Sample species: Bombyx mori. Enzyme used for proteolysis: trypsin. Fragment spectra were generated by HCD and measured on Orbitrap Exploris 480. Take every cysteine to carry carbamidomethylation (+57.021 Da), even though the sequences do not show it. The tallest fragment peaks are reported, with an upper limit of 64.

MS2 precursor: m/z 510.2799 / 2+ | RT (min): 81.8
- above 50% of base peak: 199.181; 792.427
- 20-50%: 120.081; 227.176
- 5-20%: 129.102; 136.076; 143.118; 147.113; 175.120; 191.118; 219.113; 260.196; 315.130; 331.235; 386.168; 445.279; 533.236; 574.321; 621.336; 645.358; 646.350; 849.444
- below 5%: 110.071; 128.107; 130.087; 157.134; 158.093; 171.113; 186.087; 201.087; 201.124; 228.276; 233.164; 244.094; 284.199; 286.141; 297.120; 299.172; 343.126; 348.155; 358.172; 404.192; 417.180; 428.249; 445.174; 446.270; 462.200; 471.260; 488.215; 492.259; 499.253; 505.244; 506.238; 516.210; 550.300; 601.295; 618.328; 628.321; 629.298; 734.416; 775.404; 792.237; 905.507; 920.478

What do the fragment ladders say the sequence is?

Neutral mass 1018.545 Da (precursor m/z 510.2799, 2+).

y series | from C-terminus | start H2O + H+ (19.018):
y1 175.120: +156.102 = R
y? 550.300: +375.180 = an unassigned stretch
y? 621.336: +71.036 = A
y? 734.416: +113.080 = L/I
y? 849.444: +115.028 = D
y? 920.478: +71.034 = A
The whole peptide (MH+) lies 99.07 above the last y ion, matching V

The b ions, taken from the N-terminus, build up from a proton (1.007):
b2 171.113: +170.106 = a gap (could be A + V, or G + L/I, in either order)
b3 286.141: +115.028 = D

Reading, N- to C-terminus: VADLA<gap 375.180>R (unresolved stretches are given as masses). L = Leu or Ile.

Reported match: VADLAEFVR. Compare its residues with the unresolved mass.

EFV accounts for the 375.180 gap (calc. 375.179).
The peptide's calculated mass is 1018.545 Da.

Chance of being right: 0.99
Explained peaks:
mz,ion
175.120,y1
550.300,y4
621.336,y5
734.416,y6
849.444,y7
920.478,y8
171.113,b2
286.141,b3
158.093,y1-NH3
143.118,a2
120.081,immonium F
Probable second peptide in the scan: LIFAENAIK [z=2] - y1 147.113, b2 227.176, y2 260.196, y3 331.235, b4 445.279, b5 574.321, y6 645.358, y7 792.427, y8 905.507